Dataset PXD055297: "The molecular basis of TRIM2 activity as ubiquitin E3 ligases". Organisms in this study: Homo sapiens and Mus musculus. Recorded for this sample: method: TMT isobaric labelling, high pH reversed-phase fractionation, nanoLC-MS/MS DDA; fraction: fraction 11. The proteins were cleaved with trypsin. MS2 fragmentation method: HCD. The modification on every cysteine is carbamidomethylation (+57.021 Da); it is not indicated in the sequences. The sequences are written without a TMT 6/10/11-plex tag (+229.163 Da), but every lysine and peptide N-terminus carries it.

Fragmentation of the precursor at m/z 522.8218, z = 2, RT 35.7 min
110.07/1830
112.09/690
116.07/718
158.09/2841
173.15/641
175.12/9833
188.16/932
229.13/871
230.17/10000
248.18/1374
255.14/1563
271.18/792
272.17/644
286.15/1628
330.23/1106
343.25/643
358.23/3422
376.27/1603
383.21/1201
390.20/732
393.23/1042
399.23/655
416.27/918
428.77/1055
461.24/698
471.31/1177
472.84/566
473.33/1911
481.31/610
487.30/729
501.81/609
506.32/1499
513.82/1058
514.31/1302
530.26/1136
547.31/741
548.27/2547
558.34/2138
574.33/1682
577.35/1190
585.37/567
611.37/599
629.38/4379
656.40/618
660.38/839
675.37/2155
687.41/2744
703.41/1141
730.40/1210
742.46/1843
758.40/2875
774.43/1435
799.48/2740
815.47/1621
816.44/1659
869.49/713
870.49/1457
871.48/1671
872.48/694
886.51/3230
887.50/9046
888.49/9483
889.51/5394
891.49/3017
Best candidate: QLSALGAR
Confidence: 99%
PTMs: only the fixed ones
Formula: C42[13C]4H82N13[15N]O13
Mass error: +0.0 ppm
Bond coverage: 7 of 7
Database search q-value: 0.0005
Measured neutral mass: 1043.629 Da
Order taken from the database: none
Peak labels: 175.12 y1, 487.30 y5, 574.33 y6, 687.41 y7, 358.23 b1, 471.31 b2, 558.34 b3, 629.38 b4, 742.46 b5, 799.48 b6, 158.09 y1-17, 229.13 y2-17, 286.15 y3-17, 399.23 y4-17, 611.37 b4-18, 330.23 a1, 513.82 precursor-18^2, 514.31 precursor-17^2, 112.09 imm R-17, 230.17 whole tag